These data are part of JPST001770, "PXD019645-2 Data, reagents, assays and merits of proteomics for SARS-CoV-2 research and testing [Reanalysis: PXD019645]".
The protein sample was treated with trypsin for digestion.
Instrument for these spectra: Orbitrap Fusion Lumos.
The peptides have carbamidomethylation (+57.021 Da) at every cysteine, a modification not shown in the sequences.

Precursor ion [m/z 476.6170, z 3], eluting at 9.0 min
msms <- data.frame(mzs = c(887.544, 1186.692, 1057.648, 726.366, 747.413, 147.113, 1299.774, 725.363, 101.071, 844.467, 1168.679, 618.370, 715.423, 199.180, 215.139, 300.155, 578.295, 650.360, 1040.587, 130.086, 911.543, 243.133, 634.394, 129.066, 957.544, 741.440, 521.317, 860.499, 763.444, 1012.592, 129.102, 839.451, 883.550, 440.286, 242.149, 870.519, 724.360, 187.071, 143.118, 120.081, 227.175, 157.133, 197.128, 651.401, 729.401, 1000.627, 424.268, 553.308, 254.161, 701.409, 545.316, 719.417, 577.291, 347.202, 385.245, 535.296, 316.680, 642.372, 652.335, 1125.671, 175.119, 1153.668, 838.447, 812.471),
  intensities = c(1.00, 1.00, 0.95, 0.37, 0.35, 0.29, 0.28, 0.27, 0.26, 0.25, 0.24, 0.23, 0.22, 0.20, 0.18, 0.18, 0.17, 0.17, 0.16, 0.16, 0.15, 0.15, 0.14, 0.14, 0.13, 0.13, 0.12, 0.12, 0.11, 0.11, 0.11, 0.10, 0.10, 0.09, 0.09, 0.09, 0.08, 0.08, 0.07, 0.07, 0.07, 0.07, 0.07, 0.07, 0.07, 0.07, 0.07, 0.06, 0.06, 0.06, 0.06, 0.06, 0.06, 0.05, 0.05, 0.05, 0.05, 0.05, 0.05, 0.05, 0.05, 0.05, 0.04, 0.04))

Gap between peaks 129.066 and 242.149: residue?
Difference 113.083, in line with leucine or isoleucine (L/I) (residue mass 113.084).

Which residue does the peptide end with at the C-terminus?
K, that is, lysine.

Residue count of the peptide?
14 residues in total.

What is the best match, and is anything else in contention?
#1 GALEGLPRPPPPVK | 0.99

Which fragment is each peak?
101.071 → a2
129.066 → b2
129.102 → y1-H2O
130.086 → y1-NH3
147.113 → y1
187.071 → int EG
197.128 → int PV
215.139 → int LE-CO
242.149 → b3
243.133 → int LE
254.161 → int PR
300.155 → int LEG
424.268 → int GLPR
440.286 → y4
545.316 → int PRPPP
634.394 → y6
642.372 → int PRPPPP
870.519 → y8-NH3
887.544 → y8
1000.627 → y9
1057.648 → y10
1168.679 → y11-H2O
1186.692 → y11
1299.774 → y12

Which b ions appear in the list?
b2 and b3.

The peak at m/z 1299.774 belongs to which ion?
The ion at m/z 1299.774 is y12, corresponding to the last 12 residues (LEGLPRPPPPVK), charge 1+.

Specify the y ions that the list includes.
y1, y4, y6, y8, y9, y10, y11 and y12.